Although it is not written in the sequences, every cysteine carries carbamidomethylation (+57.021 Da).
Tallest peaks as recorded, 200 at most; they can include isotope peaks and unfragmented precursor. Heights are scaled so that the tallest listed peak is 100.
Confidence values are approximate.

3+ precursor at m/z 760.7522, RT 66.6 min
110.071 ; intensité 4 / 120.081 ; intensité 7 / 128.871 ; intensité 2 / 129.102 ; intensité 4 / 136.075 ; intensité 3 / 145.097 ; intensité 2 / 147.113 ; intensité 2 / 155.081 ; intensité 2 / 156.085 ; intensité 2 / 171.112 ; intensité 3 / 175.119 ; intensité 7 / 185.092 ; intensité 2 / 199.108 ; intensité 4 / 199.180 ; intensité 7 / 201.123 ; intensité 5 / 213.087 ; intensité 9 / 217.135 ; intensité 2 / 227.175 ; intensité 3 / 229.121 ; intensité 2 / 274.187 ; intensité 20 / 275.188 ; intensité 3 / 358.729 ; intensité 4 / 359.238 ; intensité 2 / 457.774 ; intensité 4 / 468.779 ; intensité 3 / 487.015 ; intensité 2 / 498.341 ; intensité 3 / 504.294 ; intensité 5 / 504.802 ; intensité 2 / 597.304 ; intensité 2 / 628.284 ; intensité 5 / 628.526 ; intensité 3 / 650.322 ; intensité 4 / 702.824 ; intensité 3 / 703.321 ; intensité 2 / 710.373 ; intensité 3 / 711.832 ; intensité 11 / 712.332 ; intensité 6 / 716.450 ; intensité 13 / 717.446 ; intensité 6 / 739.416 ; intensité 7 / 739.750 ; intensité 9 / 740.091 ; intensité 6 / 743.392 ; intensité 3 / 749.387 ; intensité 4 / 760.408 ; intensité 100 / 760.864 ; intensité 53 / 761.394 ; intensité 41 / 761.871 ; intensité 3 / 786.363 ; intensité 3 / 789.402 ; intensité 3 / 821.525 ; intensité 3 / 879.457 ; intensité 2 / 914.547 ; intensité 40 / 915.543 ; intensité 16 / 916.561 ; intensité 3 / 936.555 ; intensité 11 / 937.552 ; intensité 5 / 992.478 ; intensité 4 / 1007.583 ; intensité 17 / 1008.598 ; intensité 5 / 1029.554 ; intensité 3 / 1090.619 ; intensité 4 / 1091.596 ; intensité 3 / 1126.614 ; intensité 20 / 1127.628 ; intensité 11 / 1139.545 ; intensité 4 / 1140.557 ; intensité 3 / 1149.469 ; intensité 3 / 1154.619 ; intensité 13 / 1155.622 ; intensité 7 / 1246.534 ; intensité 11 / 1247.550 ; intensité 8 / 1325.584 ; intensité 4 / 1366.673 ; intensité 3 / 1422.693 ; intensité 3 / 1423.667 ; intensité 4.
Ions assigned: 175.119 -> y1, 359.238 -> y3, 716.450 -> y6, 358.729 -> y6++, 914.547 -> y8, 457.774 -> y8++, 1029.554 -> y9, 1126.614 -> y10, 227.175 -> b2, 821.525 -> b7, 936.555 -> b8, 468.779 -> b8++, 1007.583 -> b9, 504.294 -> b9++, 1154.619 -> b10, 1366.673 -> b12, 1090.619 -> b10-CH4SO, 199.180 -> a2, 739.416 -> parent-CH4SO+++, 171.112 -> int. PT-CO, 185.092 -> int. PD-CO, 199.108 -> int. PT, 213.087 -> int. PD, 120.081 -> imm. F, 717.446 -> y6 isotope, 739.750 -> parent-CH4SO+++ isotope, 740.091 -> parent-CH4SO+++ 2nd isotope, 915.543 -> y8 isotope, 937.552 -> b8 isotope, 1127.628 -> y10 isotope, 1155.622 -> b10 isotope
Plausible peptides:
* LLLREPVDAM[+15.9949]PDPTPFLLAR (99%)
Mods: oxidation on M10
Calculated mass: 2279.2348 Da
Observed mass: 2279.235 Da
Residues the ladder does not order: L3-V7, P13-T14, P15-L17, L18-A19

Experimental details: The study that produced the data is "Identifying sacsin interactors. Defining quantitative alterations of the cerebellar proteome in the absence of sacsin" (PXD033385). The study covers Homo sapiens and Mus musculus. Sample conditions: strain: C57BL/6; material: cerebellum; genotype: Sacs knockout; extract: whole tissue lysate (8 M urea); method: Orbitrap Exploris 480. enzyme=trypsin. Ion dissociation was performed by HCD.